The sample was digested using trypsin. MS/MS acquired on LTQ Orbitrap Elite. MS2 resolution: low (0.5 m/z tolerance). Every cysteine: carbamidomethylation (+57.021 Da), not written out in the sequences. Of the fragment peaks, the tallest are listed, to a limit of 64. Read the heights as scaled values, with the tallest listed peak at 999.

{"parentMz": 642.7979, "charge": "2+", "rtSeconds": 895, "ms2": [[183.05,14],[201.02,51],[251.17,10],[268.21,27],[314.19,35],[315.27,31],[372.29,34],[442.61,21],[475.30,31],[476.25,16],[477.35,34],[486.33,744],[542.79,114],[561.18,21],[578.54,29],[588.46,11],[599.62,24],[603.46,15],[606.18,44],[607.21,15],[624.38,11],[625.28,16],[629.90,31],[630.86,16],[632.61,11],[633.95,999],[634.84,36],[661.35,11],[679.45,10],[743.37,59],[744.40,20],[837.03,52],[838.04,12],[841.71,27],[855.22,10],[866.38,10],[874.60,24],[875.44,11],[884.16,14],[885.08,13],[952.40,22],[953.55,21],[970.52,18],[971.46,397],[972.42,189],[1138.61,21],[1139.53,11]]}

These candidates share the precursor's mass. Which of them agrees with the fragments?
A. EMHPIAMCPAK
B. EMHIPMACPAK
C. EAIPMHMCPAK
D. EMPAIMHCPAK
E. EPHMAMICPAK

Answer: C

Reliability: confident, 99%
Labelled peaks:
ion	m/z
precursor-H2O²⁺	633.95
y8²⁺	486.33
y8	971.46
y8 M+1	972.42
y9²⁺	542.79
y6	743.37
b2	201.02
y5	606.18
b3	314.19
y6²⁺	372.29
y4	475.30
y3	315.27
y10²⁺	578.54
b8-H2O	952.40
y6 M+1	744.40
y5 M+1	607.21
b6-H2O	661.35